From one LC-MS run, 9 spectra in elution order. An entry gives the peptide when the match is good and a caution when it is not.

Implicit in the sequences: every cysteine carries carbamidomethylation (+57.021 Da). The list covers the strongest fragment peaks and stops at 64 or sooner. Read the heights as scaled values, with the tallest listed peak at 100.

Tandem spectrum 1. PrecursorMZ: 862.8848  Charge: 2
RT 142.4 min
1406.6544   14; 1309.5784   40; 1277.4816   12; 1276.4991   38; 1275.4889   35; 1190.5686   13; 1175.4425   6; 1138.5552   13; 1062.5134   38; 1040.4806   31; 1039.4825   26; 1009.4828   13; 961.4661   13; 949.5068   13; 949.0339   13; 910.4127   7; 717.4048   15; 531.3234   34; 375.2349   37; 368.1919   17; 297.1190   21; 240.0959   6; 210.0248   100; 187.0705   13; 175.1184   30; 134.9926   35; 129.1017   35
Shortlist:
  DAMSEQTEDWGVTVR isolated at M+1 (very high, 99%)
Measured neutral mass: 1723.755 Da (M+1 peak)
Explained peaks: y1 = 175.1184 | b2 = 187.0705 | y3 = 375.2349 | y5 = 531.3234 | y6 = 717.4048 | y8 = 961.4661 | y9 = 1062.5134 | b10-H2O = 1175.4425 | y10 = 1190.5686 | y12 = 1406.6544

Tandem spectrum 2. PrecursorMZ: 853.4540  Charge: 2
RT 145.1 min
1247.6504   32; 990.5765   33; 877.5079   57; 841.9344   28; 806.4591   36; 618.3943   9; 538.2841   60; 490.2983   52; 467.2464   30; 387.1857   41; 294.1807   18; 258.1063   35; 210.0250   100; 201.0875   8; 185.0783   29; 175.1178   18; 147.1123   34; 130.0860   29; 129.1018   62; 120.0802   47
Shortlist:
  ADVTAEQLAGMKPVFK isolated at M+1 (low, 55%)
  GEVTAEQLAGMKPVFK isolated at M+1 (low, 45%)
More than one sequence is compatible with the scan.
Measured neutral mass: 1704.893 Da (M+1 peak)
Explained peaks, taking the likeliest candidate: immonium F = 120.0802 | y1-H2O = 129.1018 | y1-NH3 = 130.0860 | y1 = 147.1123 | AE internal = 201.0875 | EQ internal = 258.1063 | y2 = 294.1807 | b4 = 387.1857 | y4 = 490.2983 | y5 = 618.3943 | y7 = 806.4591 | y9 = 990.5765

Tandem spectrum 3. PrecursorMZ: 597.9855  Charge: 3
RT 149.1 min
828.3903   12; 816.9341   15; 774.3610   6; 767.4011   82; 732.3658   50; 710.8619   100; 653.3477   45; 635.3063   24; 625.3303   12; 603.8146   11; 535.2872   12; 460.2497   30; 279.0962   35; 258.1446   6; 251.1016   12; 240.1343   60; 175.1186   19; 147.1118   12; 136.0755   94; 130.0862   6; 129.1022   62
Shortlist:
  GTVIDVQVFTRDGVER isolated at M+1 (high, 90%)
Measured neutral mass: 1790.935 Da (M+1 peak)
Explained peaks: y1 = 175.1186 | b3-H2O = 240.1343 | b3 = 258.1446 | y4 = 460.2497 | y10 2+ = 603.8146 | y11 2+ = 653.3477 | y12 2+ = 710.8619 | y13 2+ = 767.4011 | y14 2+ = 816.9341

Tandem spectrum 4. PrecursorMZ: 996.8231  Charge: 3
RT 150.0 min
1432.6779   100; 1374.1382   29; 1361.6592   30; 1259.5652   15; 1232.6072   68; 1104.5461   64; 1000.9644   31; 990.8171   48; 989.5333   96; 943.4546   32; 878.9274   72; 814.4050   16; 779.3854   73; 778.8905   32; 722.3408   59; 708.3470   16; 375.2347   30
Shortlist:
  KLTQSYQDVQDHLAEGAN(deam)SLALDDVTR (high, 90%)
Measured neutral mass: 2987.447 Da
Explained peaks: y3 = 375.2347 | y14-NH3 2+ = 708.3470 | b12 2+ = 722.3408 | b13 2+ = 778.8905 | b14 2+ = 814.4050 | b15 2+ = 878.9274 | y9 = 989.5333 | precursor-H2O 3+ = 990.8171 | y10 = 1104.5461 | y12 = 1232.6072 | y23 2+ = 1259.5652 | y13 = 1361.6592 | y25 2+ = 1374.1382 | y14 = 1432.6779

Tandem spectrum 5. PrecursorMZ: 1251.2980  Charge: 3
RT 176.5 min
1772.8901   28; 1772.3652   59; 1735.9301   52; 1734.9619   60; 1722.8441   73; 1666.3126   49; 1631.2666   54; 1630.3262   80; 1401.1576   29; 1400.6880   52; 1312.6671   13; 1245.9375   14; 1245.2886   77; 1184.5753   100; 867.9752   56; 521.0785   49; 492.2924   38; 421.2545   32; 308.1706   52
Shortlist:
  HAVLASESDCLQASTELGFPLIVKPAHEGSSIGMAK isolated at M+1 (low, 50%)
  HAVLASESDCLQ(deam)ASTELGFPLIVKPAHEGSSIGMAK (very low, 5%)
The extra dalton could be deamidation or an isotope peak.
Measured neutral mass: 3750.872 Da (M+1 peak)
Explained peaks, taking the likeliest candidate: b3 = 308.1706 | b4 = 421.2545 | b5 = 492.2924 | y17 2+ = 867.9752 | y12 = 1184.5753 | precursor-NH3 3+ = 1245.2886 | y13 = 1312.6671 | y31 2+ = 1630.3262 | y17 = 1734.9619

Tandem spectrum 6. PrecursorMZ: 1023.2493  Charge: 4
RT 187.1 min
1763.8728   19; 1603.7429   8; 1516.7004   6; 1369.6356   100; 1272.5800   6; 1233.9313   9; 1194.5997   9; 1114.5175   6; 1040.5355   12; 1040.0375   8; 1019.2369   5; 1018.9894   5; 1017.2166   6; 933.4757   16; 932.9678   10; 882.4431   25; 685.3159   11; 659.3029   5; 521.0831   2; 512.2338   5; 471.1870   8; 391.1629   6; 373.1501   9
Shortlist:
  QFDPLTGSPLTHEACDQLTITPNSGTLTAEQFDEKVK isolated at M+1 (low, 60%)
Measured neutral mass: 4088.968 Da (M+1 peak)
Explained peaks: b3-H2O = 373.1501 | b3 = 391.1629 | b4-NH3 = 471.1870 | b6-NH3 = 685.3159 | y16 2+ = 882.4431 | y17 2+ = 932.9678 | y17 2+ M+1 = 933.4757 | y19 2+ = 1040.0375 | y19 2+ M+1 = 1040.5355 | y10 = 1194.5997 | y16 = 1763.8728

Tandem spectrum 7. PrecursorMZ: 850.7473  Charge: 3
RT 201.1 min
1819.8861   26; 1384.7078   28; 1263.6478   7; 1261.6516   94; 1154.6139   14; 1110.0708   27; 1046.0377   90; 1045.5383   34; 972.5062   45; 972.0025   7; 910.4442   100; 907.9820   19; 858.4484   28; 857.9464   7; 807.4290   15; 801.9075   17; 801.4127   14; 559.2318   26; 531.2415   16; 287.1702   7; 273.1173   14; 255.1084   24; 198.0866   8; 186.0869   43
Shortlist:
  GQSAGQSIPMCGIPFHSLEGYLAK isolated at M+2 (low, 55%)
Measured neutral mass: 2549.220 Da (M+2 peak)
Explained peaks: b2 = 186.0869 | b3-H2O = 255.1084 | b3 = 273.1173 | PMCGI internal = 559.2318 | y16 2+ = 910.4442 | y11 = 1261.6516 | y16 = 1819.8861

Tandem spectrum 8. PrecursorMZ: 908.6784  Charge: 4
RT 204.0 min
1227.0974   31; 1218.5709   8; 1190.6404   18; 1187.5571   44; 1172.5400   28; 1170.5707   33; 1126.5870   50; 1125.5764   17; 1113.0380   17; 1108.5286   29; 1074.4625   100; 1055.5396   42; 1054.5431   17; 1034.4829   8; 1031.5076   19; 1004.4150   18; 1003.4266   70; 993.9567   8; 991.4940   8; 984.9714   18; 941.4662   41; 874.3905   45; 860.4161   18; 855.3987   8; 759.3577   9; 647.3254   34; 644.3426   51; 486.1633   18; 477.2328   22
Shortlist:
  LLAQEEEAERGSNCLNATVEEVLAEDDGPSEVR isolated at M+2 (high, 90%)
Measured neutral mass: 3630.684 Da (M+2 peak)
Explained peaks: y6 = 644.3426 | y7 = 759.3577 | y8 = 874.3905 | b18-H2O 2+ = 984.9714 | b18 2+ = 993.9567 | y9 = 1003.4266 | b19-H2O 2+ = 1034.4829 | y10 = 1074.4625 | b21 2+ = 1172.5400 | y11 = 1187.5571

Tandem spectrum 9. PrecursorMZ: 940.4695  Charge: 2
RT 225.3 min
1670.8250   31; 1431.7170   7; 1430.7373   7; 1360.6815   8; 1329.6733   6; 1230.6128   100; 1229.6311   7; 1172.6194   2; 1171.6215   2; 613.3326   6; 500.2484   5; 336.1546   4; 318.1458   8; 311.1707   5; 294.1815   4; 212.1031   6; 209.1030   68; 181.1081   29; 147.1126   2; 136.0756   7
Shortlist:
  HAPNVMGSAYLMAELFK isolated at M+1 (high, 90%)
Measured neutral mass: 1878.924 Da (M+1 peak)
Explained peaks: immonium Y = 136.0756 | y1 = 147.1126 | a2 = 181.1081 | b2 = 209.1030 | PN internal = 212.1031 | y2 = 294.1815 | PNV internal = 311.1707 | y10 = 1172.6194 | y11 = 1229.6311 | y12 = 1360.6815 | y15 = 1670.8250

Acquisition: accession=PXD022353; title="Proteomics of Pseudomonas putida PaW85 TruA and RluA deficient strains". The sample analysed here came from Pseudomonas putida KT2440. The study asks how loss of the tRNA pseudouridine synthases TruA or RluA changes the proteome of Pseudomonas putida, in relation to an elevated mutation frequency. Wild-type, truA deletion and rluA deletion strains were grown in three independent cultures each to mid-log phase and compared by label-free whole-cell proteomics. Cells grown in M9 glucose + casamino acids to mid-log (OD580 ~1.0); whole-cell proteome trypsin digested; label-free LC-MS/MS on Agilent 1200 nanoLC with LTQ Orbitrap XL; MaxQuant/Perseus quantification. Conditions of this sample: strain: PaW85 (KT2440 isogenic); material: whole cells; genotype: truA deletion; medium: M9 glucose + casamino acids; time: mid-log phase. Proteolysis: trypsin. The instrument was LTQ Orbitrap XL.